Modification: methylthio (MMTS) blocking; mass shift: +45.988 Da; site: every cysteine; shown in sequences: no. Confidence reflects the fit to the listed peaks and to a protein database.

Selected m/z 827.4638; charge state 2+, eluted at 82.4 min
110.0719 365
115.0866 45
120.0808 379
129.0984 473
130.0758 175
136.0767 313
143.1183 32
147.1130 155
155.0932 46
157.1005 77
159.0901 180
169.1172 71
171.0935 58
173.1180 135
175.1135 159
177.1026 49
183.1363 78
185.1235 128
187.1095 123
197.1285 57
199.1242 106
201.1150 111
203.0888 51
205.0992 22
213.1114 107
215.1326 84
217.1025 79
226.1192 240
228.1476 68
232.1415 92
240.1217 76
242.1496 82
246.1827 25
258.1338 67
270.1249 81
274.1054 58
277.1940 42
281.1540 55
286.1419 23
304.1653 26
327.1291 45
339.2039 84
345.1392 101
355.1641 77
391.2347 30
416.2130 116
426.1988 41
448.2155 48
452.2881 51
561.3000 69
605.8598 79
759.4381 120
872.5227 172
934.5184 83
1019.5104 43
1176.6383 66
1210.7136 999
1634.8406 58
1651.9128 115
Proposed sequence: ASEGVPQIIVVLTDGR
Probability correct: 0.90
Mods: none
Chemical formula: C72H124N20O24
Precursor error: +2.0 ppm
Matched intensity: 28%
Backbone bonds with an ion: 7 of 15
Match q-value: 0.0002
Order not fixed by the main ion series: A1-G4, P6-I8, T13-D14, G15-R16
Peak annotations:
mz,ion
1210.7136,y11
872.5227,y8
759.4381,y7
345.1392,b4
232.1415,y2
339.2039,int. PQI
605.8598,y11^2+
561.3000,y5
274.1054,int. SEG
452.2881,int. PQII
448.2155,y4
327.1291,b4-18
426.1988,b5-18
286.1419,int. EGV

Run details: Sample origin: Acipenser baerii. The sample was digested using trypsin. Analysis was carried out on Orbitrap Exploris 480.